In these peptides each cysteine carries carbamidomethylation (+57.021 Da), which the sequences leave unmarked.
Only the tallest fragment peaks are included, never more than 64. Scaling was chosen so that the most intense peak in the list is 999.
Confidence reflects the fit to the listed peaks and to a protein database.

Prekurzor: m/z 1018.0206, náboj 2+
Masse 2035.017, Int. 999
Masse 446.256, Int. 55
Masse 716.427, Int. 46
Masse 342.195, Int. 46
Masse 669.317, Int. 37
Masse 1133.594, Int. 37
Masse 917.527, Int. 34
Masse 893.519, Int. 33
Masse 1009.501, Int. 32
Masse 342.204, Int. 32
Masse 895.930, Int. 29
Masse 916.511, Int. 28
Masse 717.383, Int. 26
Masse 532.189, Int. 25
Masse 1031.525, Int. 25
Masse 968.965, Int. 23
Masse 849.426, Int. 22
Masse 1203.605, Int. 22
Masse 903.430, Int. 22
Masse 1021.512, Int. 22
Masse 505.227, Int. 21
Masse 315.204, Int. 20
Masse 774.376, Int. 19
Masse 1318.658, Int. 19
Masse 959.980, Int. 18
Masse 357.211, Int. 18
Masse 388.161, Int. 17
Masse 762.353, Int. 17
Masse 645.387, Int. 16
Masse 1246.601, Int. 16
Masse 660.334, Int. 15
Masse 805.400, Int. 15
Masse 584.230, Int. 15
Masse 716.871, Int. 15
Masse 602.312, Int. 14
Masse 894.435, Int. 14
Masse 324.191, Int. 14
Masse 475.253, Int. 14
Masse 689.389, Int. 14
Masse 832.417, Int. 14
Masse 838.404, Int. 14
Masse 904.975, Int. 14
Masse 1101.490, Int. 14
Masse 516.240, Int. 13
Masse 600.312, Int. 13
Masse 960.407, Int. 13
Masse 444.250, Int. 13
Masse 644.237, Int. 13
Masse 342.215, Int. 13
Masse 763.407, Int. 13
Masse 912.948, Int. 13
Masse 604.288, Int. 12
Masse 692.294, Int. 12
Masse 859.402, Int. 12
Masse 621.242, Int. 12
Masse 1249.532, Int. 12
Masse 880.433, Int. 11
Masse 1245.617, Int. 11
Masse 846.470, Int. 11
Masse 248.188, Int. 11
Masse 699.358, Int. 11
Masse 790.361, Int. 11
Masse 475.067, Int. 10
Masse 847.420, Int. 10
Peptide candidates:
  VIEFDLDATDAEAAKAEVK (prob. 0.90)
PTMs: none
Formula: C89H143N21O33
Calculated monoisotopic mass: 2034.0157 Da
Error: +5.4 ppm
Explained intensity: 68%
Backbone bonds with an ion: 10 of 18
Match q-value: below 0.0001
Protein: Phosphoribosylformylglycinamidine synthase subunit PurS (purS, A0A0H3CCH0)
Taxon: Caulobacter vibrioides
Fragment annotation: 446.256 = y4, 645.387 = y6, 716.427 = y7, 916.511 = y9, 1031.525 = y10, 1203.605 = y12, 602.312 = y12++, 1318.658 = y13, 847.420 = y16++, 342.204 = b3, 604.288 = b5, 717.383 = b6, 832.417 = b7, 903.430 = b8, 357.211 = y3-H2O, 838.404 = y16-H2O++, 959.980 = y18-NH3++, 324.191 = b3-H2O, 699.358 = b6-H2O, 1101.490 = b10-H2O, 689.389 = a6, 1009.501 = prec-NH3++, 2035.017 = prec, 342.215 = AAKA internal, 505.227 = IEFD internal

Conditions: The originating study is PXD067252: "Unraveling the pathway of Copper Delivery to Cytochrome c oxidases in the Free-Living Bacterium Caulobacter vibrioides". The sample was taken from Caulobacter vibrioides NA1000. Conditions of this sample: strain: NA1000; material: whole cells. Digestion: trypsin. Which instrument? timsTOF Pro.